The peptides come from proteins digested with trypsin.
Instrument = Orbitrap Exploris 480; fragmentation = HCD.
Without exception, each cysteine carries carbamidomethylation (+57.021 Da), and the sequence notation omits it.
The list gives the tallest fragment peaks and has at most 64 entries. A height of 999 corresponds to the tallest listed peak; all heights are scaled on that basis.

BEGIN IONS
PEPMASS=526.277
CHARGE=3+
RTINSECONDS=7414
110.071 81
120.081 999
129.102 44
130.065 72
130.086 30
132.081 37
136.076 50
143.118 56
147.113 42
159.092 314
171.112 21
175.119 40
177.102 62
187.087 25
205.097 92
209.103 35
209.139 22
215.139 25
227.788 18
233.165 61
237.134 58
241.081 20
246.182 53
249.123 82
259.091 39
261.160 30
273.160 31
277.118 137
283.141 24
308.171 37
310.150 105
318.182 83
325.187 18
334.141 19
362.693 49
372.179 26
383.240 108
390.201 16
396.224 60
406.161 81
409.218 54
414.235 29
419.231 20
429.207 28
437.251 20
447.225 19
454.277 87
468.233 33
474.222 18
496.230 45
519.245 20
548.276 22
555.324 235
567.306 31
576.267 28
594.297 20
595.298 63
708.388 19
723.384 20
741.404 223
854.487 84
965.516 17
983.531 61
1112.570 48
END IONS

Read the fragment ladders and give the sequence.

For the precursor at m/z 526.277 in charge state 3+, the neutral mass is 1575.809 Da.

The y series is read from the C-terminus and starts from water plus a proton (19.018):
y1 147.113: +128.095 = K
y2 246.182: +99.069 = V
y3 383.240: +137.058 = H
y4 454.277: +71.037 = A
y5 555.324: +101.047 = T
y6 741.404: +186.080 = W
y7 854.487: +113.083 = L/I
y8 983.531: +129.044 = E
y9 1112.570: +129.039 = E
Last y ion to MH+: 464.25 = a gap that this step does not resolve

b ladder, starting at 1.007 for a proton, read from the N-terminus:
b2 205.097: +204.090 = possibly F + G
b3 318.182: +113.085 = L/I
b5 594.297: +276.115 = possibly E + F

Across the two ladders, b 318.182 to the complement of y 1112.570: 147.07 = F

From these steps alone: [204.090]LFEELWTAHVK. Each L may be isoleucine.

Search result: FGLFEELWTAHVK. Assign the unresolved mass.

FG accounts for the 204.090 gap (calc. 204.090).
Total: 1575.809 Da calculated, 1575.809 Da from the precursor.

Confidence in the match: high, 99%
Peaks accounted for:
ion	m/z
imm. F	120.081
imm. W	159.092
y5	555.324
y6	741.404
int(FE)	277.118
y3	383.240
int(TAH)	310.150
b2	205.097
y4	454.277
y7	854.487
b3	318.182
int(FE-CO)	249.123
int(FEE)	406.161
imm. H	110.071
a2	177.102
int(LF-CO)	233.165
y8	983.531
int(HV)	237.134
int(GL-CO)	143.118
int(TAHV)	409.218
y2	246.182
y6-NH3++	362.693
y9	1112.570
int(WTAH)	496.230
y1-H2O	129.102
y1	147.113
int(EE)	259.091
int(AHV)	308.171
int(AH)	209.103
y1-NH3	130.086
int(LF)	261.160
int(EEL)	372.179
b2-H2O	187.087
y9-NH3++	548.276
int(HV-CO)	209.139
int(GL)	171.112
y7-NH3++	419.231
b5	594.297
int(LFEE)	519.245
y4-NH3	437.251
int(EE-H2O)	241.081
int(GLFE)	447.225
y8-H2O	965.516
int(LFE)	390.201